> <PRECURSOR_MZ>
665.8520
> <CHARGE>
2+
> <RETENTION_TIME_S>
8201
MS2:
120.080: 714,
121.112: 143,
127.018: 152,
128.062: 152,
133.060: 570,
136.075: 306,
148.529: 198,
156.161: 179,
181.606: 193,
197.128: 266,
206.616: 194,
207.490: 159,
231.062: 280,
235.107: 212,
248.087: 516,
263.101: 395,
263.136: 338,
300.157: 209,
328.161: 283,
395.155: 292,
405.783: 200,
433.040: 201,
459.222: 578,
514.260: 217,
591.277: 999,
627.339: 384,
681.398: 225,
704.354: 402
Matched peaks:
- 120.08: Imm-F
- 133.06: y1
- 197.13: internal PV
- 231.06: y2-NH3
- 235.11: internal FD-CO
- 248.09: y2
- 263.10: internal FD
- 328.16: internal VNN
- 395.16: y3
- 459.22: internal PVFD
- 591.28: y5
- 627.34: b6
- 704.35: y6
Best candidate: ISVNNVLPVFDN
Reliability: high
Alternatives: nothing close
Modifications: none
Elemental formula: C60H95N15O19
Theoretical neutral mass: 1329.6929 Da
Error: -2.6 ppm
Explained intensity: 66%
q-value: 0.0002
Protein: Cathepsin D (CTSD, P07339)
Position in protein: 206-217
Precursor neutral mass: 1329.689 Da
Residues whose order the peaks leave open: I1-V6, P8-V9

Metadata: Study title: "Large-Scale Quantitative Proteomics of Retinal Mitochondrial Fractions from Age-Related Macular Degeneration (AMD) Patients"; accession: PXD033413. organism=Homo sapiens. Recorded for this sample: material: retinal pigment epithelium, organelle-enriched fraction; clinical group: early AMD (Minnesota Grading System stage 2). The digest was prepared with trypsin. Acquisition was done on Orbitrap Fusion Lumos.